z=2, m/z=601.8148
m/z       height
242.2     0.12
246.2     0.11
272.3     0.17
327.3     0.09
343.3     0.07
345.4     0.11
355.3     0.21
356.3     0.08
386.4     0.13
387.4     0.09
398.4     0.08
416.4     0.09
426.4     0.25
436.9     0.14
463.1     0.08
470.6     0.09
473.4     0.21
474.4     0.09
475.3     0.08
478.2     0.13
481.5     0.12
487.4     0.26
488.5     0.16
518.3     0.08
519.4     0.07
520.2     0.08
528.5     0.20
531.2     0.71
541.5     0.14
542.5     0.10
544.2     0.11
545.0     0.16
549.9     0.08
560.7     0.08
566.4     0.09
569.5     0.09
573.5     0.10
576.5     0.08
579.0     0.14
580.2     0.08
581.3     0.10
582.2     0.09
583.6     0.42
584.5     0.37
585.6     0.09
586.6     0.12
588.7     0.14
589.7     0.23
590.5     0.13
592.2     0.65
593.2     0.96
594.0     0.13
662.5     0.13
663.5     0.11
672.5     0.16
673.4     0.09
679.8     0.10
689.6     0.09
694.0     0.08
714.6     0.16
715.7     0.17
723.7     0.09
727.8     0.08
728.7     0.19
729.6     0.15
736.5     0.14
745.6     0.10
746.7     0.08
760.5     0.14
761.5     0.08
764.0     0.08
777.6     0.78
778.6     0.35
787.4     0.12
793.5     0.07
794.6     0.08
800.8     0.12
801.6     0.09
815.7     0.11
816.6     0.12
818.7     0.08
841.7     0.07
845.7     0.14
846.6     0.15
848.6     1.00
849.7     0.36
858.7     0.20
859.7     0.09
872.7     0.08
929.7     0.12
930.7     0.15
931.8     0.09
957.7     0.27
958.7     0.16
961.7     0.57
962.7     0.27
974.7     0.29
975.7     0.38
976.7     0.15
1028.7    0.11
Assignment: AAVLADMDAVAR, confident
PTMs: none; Precursor mass error: +2.1 ppm; Matched intensity: 42%; Backbone bonds with an ion: 9 of 11; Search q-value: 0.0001; From protein: Long-chain-fatty-acid--CoA ligase (SELMODRAFT_165130, D8QSS1); Location: 620-631; Organism: Selaginella moellendorffii; Precursor neutral mass: 1201.615 Da
Peak assignments: {"y(8)": 848.6, "parent-H2O^2": 593.2, "y(7)": 777.6, "y(10)^2 or y(5)": 531.2, "y(9)": 961.7, "y(8) 13C": 849.7, "y(7) 13C": 778.6, "b(10)": 957.7, "y(9) 13C": 962.7, "b(5)": 426.4, "b(4)": 355.3, "b(9)": 858.7, "b(10) 13C": 958.7, "b(7)": 672.5, "b(6)": 541.5, "y(6)": 662.5, "b(3)": 242.2, "b(8)": 787.4, "y(2)": 246.2, "y(3)": 345.4, "b(11)": 1028.7, "b(9) 13C": 859.7, "y(4)": 416.4, "b(7) 13C": 673.4}

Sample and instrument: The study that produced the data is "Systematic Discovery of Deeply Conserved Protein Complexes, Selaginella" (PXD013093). The sample was obtained from Selaginella moellendorffii. Recorded for this sample: run type: fraction series; material: green tissue; extract: native protein extract, size exclusion chromatography; fraction: SEC fraction 20. Proteins were subjected to digestion with trypsin. What were the spectra measured on? Orbitrap Fusion Lumos. Expect fragment mass errors of up to 0.5 m/z.